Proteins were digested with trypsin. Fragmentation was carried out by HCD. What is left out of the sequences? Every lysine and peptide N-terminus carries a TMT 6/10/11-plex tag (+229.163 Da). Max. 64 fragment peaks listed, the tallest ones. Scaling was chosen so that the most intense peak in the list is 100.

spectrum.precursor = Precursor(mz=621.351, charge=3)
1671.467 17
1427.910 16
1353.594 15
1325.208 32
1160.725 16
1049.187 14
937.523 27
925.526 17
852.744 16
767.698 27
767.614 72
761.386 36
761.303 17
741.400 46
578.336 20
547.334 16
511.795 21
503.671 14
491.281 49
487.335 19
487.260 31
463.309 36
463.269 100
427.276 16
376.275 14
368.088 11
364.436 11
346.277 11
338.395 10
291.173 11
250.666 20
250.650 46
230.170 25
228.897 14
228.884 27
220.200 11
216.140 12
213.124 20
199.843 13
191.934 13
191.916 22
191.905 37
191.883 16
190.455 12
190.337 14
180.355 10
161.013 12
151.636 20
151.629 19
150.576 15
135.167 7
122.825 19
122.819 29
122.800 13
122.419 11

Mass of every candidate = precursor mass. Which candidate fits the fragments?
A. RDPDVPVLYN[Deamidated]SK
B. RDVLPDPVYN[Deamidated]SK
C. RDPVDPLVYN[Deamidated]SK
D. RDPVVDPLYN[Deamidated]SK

Answer: B
Matched b and y fragment ions: 4 for A, 8 for B, 5 for C and 4 for D.

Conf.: high, 99%
Marked peaks:
376.28: y1
463.31: y2
578.34: y3
741.40: y4
937.52: y6
925.53: b6
463.27: b6²⁺
511.80: b7²⁺
230.17: cleaved tag